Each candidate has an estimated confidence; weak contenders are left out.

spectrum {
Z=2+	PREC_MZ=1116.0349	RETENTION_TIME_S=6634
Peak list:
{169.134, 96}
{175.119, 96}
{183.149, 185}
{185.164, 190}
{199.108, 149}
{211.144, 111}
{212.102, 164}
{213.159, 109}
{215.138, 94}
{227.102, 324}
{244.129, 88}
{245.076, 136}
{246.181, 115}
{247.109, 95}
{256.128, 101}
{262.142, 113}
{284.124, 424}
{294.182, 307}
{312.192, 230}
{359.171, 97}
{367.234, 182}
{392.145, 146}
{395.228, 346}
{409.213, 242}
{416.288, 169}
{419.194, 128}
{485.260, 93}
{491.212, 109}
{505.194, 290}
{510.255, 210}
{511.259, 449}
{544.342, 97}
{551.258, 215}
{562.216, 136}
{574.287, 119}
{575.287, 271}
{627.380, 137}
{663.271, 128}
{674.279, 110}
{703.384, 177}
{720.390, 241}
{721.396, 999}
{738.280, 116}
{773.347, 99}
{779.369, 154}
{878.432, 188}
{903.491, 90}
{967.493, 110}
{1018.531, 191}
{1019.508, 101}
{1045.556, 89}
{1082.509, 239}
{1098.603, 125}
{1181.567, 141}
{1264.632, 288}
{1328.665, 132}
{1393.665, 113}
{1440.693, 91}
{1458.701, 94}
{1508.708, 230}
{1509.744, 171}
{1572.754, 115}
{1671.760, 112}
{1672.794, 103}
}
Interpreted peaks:
ion	m/z
y2	246.18
y4	416.29
y5	544.34
y8	967.49
y9	1082.51
y10	1181.57
y11	1328.67
y13	1572.75
b2	213.16
b4	367.23
y6-CH4SO	627.38
y8-CH4SO	903.49
y12-NH3	1440.69
a2	185.16
Proposed sequence: LVGPEYDEFVDEFM[Oxidation]QAVVK
Chance of being right: 0.90
Mods: oxidation on M14
Molecular formula: C102H151N21O33S
Calculated monoisotopic mass: 2230.0504 Da
Precursor mass error: +2.2 ppm
Matched intensity: 17%
Bond coverage: 10 of 18
Residues whose order the peaks leave open: L1-V2, G3-P4, E5-Y6, D7-E8, E12-M14, A16-V17, V18-K19

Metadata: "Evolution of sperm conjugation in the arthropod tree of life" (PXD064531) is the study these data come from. Sample conditions: organism: Cuerna striata; material: spermatostyles (pooled from several males); extract: SDS-PAGE gel slice, in-gel tryptic digest; fraction: gel slice 2. The sample was digested using trypsin. Which instrument? Orbitrap Fusion Lumos.